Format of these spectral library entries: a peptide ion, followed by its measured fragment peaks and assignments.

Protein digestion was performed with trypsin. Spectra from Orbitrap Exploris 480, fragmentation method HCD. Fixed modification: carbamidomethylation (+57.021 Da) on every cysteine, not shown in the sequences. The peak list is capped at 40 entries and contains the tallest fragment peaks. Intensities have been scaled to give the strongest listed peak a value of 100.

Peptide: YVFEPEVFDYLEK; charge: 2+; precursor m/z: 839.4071
[
- 120.0798; 92 "imm(F)"
- 129.1011; 36 "y1-H2O"
- 136.0745; 98 "imm(Y)"
- 147.1115; 19 "y1"
- 155.1163; 15
- 166.0844; 18
- 175.1174; 11
- 183.1116; 17
- 200.1377; 100
- 201.1216; 13
- 204.1325; 12
- 213.0851; 22
- 215.1380; 12 "internal LE-CO"
- 227.1011; 21 "internal EP"
- 228.1326; 50
- 235.1422; 80 "a2"
- 243.1317; 12 "internal LE"
- 249.1214; 16 "internal FE-CO"
- 263.1369; 69 "b2"
- 277.1154; 20 "internal FE"
- 299.1704; 15
- 326.1692; 24 "internal PEV"
- 410.2016; 13 "b3"
- 552.3016; 16 "y4"
- 556.3445; 14
- 570.2817; 23 "y9 2+"
- 588.2587; 17 "internal PEVFD"
- 652.3076; 13
- 814.3864; 18 "y6"
- 946.9681; 16
- 1025.5405; 13
- 1137.6058; 15
- 1139.5530; 62 "y9"
- 1147.0663; 18
- 1204.6122; 23
- 1236.6783; 13
- 1308.6456; 13
- 1415.6527; 12 "y11"
- 1422.6927; 20
- 1535.7695; 16
]
Certainty: 0.99

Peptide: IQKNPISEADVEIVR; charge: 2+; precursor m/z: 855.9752
[
- 110.0708; 11
- 120.0800; 11
- 129.1015; 65
- 131.1170; 11
- 136.0749; 33
- 147.1120; 10
- 175.1185; 18 "y1"
- 200.1387; 8
- 215.1374; 13
- 225.1218; 10 "b2-NH3"
- 226.1167; 13
- 228.1330; 15
- 229.1162; 9 "internal VE"
- 240.1315; 10
- 242.1487; 35 "b2"
- 263.1048; 19
- 272.1707; 11
- 285.1553; 8
- 319.1389; 8
- 431.2118; 11
- 484.2039; 9
- 484.2881; 32 "b4"
- 580.8347; 9
- 615.3839; 12 "y5"
- 638.3401; 10
- 735.4001; 11 "y13 2+"
- 735.8981; 11 "y13 2+ iso1"
- 747.4362; 9
- 801.4437; 10 "y7"
- 838.4479; 9
- 847.4699; 12
- 847.9613; 12
- 1016.5362; 9
- 1017.5184; 33 "y9"
- 1129.6179; 10
- 1130.6108; 11 "y10"
- 1227.6525; 100 "y11"
- 1275.6813; 15
- 1341.6963; 37 "y12"
- 1469.7833; 13 "y13"
]
Certainty: 0.99

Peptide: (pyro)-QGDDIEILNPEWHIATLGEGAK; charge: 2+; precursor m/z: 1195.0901
[
- 129.1010; 8 "y1-H2O"
- 147.1114; 8 "y1"
- 215.1376; 6 "internal TL"
- 243.1323; 11 "internal IE"
- 275.1696; 12 "y3"
- 399.1106; 51 "b4"
- 461.2297; 17 "y5"
- 466.1868; 11
- 473.3051; 10
- 484.1992; 66 "a5"
- 500.1970; 6
- 512.1941; 76 "b5"
- 574.3132; 8 "y6"
- 613.2424; 5 "a6"
- 623.2205; 9 "b6-H2O"
- 641.2352; 100 "b6"
- 675.3610; 14 "y7"
- 704.8605; 11 "y13 2+"
- 705.3658; 13 "y13 2+ iso1"
- 726.3257; 6 "a7"
- 734.3538; 6 "internal PEWHIA"
- 746.3965; 27 "y8"
- 754.3186; 33 "b7"
- 761.8824; 5 "y14 2+"
- 762.3845; 10 "y14 2+ iso1"
- 859.4940; 12
- 867.3977; 9 "b8"
- 875.4605; 6
- 890.4382; 5
- 996.5425; 29 "y10"
- 1134.5521; 6
- 1182.6130; 17 "y11"
- 1186.5450; 5
- 1311.6482; 6 "y12"
- 1390.6952; 7 "y13-H2O"
- 1408.7079; 77 "y13"
- 1505.7334; 7 "y14-NH3"
- 1522.7495; 31 "y14"
- 1635.8422; 24 "y15"
- 1748.9122; 8 "y16"
]
Certainty: 0.99